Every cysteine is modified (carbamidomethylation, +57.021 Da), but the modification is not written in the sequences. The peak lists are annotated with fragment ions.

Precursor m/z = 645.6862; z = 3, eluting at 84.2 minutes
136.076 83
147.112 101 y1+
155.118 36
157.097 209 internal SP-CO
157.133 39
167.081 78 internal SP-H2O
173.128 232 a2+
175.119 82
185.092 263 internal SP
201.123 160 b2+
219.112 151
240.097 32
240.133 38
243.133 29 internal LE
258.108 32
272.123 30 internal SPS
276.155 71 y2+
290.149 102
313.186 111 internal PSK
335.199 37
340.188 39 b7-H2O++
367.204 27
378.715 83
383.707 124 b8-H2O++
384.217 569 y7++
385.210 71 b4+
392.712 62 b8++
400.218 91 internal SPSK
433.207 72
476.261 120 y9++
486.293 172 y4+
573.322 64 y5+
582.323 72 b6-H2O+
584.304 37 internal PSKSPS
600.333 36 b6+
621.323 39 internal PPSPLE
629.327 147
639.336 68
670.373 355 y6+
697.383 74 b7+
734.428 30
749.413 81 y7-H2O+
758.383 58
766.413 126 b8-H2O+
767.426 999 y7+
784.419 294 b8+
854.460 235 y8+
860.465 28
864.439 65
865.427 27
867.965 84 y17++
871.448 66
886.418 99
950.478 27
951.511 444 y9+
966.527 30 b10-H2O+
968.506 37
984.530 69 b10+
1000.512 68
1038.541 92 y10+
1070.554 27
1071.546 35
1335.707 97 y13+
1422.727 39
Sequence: LSPSKSPSLSPSPPSPLEK
Estimated confidence: high, 99%
Other possibilities: none
Error: +0.4 ppm | Share of listed intensity explained: 78% | Bonds covered: 14 of 18 | Neutral mass: 1934.037 Da | Order taken from the database: L1-S2, P3-S4, K5-S6, P16-L17

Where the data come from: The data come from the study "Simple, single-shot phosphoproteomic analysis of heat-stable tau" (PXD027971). The study covers Macaca mulatta and Rattus norvegicus. Conditions of this sample: material: dorsolateral prefrontal cortex; time: 15.5 years of age; age group: young; extract: heat-stable fraction, total lysate (unenriched). The proteins were cleaved with trypsin. Instrument for these spectra: Q Exactive.